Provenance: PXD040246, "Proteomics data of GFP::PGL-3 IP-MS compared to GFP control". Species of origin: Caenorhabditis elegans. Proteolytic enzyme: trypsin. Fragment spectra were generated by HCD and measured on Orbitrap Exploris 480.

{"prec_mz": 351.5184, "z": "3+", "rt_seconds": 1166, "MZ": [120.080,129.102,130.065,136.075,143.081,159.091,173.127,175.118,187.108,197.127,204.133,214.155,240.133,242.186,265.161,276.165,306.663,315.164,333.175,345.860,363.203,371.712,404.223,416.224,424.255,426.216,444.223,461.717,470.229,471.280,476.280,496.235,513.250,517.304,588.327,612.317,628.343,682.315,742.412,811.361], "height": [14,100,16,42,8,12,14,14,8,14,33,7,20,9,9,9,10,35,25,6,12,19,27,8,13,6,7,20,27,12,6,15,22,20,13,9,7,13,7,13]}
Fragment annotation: 204.133 -> y1 +K[Carbamidomethyl], 333.175 -> y2 +E, 496.235 -> y3 +Y, 682.315 -> y4 +W, 811.361 -> y5 +E, 470.229 -> y6(2+) +K, 242.186 -> b2 +IK, 187.108 -> y1-NH3, 315.164 -> y2-H2O, 461.717 -> y6-NH3(2+), 444.223 -> internal-KEW, 136.075 -> imm Y, 159.091 -> imm W
Best match: IKEWYEK[Carbamidomethyl], uncertain, 40%; IKEWYE[Carbamidomethyl]K, outside chance, 30%
These differ only in where the modification sits.
Measured neutral mass: 1051.533 Da